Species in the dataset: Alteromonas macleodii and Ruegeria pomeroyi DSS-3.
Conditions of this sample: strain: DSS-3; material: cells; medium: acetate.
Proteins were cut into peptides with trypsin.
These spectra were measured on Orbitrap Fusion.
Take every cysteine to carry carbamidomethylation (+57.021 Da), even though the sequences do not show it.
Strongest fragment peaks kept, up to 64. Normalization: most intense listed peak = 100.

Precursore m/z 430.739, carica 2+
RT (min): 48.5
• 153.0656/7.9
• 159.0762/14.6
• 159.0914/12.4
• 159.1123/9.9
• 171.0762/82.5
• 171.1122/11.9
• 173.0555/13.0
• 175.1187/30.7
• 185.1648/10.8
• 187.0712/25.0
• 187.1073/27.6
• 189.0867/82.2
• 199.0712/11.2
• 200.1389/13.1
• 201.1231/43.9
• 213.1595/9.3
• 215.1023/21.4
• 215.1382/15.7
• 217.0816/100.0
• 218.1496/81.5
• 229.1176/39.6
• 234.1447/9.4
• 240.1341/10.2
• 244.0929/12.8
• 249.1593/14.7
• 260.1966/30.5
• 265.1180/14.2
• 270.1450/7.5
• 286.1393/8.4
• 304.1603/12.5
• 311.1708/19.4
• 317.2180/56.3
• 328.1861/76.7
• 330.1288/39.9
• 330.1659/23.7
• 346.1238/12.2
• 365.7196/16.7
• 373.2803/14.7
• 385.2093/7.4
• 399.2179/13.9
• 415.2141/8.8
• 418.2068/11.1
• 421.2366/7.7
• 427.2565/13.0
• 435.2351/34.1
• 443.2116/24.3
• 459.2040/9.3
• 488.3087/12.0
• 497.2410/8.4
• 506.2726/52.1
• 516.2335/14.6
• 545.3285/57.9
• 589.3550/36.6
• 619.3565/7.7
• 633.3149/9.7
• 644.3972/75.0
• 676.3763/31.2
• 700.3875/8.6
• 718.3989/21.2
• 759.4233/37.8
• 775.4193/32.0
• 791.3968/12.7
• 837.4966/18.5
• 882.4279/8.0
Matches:
1) TDVDIVAK [secure]
Modifications: none; Molecular formula: C37H65N9O14; Calculated monoisotopic mass: 859.4651 Da; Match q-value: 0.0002; Protein match: DEAD-box ATP-dependent RNA helicase RhpA (rhlE, Q5LTH1); Residues: 263-270; Order taken from the database: D4-I5, A7-K8
Annotated peaks:
217.0816  b2
189.0867  a2
218.1496  y2
328.1861  internal-VDI
644.3972  y6
545.3285  y5
317.2180  y3
201.1231  y2-NH3
330.1288  internal-DVD
759.4233  y7
443.2116  internal-DVDI
200.1389  y2-H2O
427.2565  internal-VDIV
199.0712  b2-H2O